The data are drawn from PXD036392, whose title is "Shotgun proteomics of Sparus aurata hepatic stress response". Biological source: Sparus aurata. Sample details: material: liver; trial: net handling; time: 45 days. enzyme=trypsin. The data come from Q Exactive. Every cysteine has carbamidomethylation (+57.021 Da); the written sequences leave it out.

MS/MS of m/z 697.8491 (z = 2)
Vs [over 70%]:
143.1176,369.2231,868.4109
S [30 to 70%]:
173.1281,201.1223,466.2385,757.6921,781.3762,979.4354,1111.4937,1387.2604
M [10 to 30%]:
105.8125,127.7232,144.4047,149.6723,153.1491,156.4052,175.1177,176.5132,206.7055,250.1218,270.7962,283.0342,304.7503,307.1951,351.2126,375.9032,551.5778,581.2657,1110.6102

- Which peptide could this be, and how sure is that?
  1. GIIDQSSLDQYR (99%)

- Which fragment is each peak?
  - 175.1177: y1
- 466.2385: y3
- 581.2657: y4
- 781.3762: y6
- 868.4109: y7
- 1111.4937: y9
- 979.4354: y8-NH3
- 143.1176: a2